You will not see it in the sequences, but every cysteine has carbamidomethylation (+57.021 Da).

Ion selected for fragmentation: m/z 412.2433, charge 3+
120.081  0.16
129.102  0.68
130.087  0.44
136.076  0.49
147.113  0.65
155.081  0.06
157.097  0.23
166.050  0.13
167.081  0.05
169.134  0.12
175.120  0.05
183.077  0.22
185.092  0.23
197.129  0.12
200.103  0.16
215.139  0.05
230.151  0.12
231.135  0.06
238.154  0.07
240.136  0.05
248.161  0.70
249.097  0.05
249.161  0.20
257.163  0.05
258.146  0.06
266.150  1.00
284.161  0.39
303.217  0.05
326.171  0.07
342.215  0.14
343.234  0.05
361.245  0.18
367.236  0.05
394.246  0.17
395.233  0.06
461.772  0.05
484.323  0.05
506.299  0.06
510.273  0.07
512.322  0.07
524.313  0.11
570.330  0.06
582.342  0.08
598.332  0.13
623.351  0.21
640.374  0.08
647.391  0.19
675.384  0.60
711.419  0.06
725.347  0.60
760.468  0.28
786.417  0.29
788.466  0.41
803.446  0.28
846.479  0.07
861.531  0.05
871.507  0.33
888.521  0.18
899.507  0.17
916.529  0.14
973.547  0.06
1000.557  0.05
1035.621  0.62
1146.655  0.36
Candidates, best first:
#1 AQLRELYITK, probability 0.99
Formula: C56H95N15O16 | Theoretical neutral mass: 1233.7081 Da | Precursor mass error: -0.0 ppm | Bonds covered: 8 of 9 | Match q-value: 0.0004 | Source protein: Small ribosomal subunit protein eS7 (RpS7, Q962S0) | Taxon: Spodoptera frugiperda | Stretches of unproven order: R4-E5
Labelled peaks:
- y1-H2O, 129.102
- y1-NH3, 130.087
- Y immonium, 136.076
- y1, 147.113
- b2-NH3, 183.077
- b2, 200.103
- y2-H2O, 230.151
- y2-NH3, 231.135
- y2, 248.161
- y3-H2O, 343.234
- y3, 361.245
- y7^2+, 461.772
- y4-H2O, 506.299
- internal LREL, 512.322
- y4, 524.313
- y9^2+, 582.342
- b5, 598.332
- b6, 711.419
- y8, 1035.621
- y9-NH3, 1146.655

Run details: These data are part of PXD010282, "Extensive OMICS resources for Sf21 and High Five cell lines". The study covers Spodoptera frugiperda and Trichoplusia ni. Sample conditions: strain: High Five; material: cells; extract: tryptic peptides, high pH reversed-phase prefractionated; method: MaxQuant Andromeda peak list, HCD FTMS. The protein sample was treated with trypsin for digestion. Where isotope peaks gave a fragment's charge, it was converted to its singly charged m/z.